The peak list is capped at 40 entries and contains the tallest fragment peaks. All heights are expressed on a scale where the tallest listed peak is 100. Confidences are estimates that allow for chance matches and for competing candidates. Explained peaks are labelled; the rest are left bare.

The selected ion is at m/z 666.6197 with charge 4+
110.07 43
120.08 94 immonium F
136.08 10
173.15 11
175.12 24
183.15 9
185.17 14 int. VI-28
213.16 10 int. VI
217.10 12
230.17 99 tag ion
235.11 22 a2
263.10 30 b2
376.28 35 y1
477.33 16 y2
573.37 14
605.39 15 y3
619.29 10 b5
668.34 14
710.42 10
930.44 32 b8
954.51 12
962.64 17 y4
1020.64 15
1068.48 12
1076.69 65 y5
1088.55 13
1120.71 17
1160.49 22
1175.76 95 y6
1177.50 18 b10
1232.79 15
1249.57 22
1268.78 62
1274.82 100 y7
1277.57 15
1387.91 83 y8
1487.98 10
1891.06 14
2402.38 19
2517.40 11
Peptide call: FDAERPVDC[Carbamidomethyl]SVIVVNK[TMT6plex]QTK[TMT6plex]
Confidence in the match: 0.99
PTMs: carbamidomethylation on C9, a TMT 6/10/11-plex tag on K16 and a TMT 6/10/11-plex tag on K19
Molecular formula: C111[13C]8H197N29[15N]2O35S
Theoretical neutral mass: 2662.4518 Da
Error: -0.8 ppm
Intensity explained: 65%
Backbone bonds with an ion: 12 of 18
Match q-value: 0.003
Organism: Homo sapiens

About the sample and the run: In terms of species, the sample is from Homo sapiens. Conditions of this sample: strain: iPSC line with NKX2-1 GFP and SFTPC tdTomato reporters; material: iPSC-derived alveolar epithelial type 2 cells; genotype: doxycycline-inducible KRAS G12D in AAVS1; extract: whole proteome; tmt mix: doxycycline vs vehicle. Digestion enzyme: trypsin. Acquired on Q Exactive HF-X. These are deconvoluted peaks, so an ion of higher charge, the precursor included, can appear at its 1+ m/z.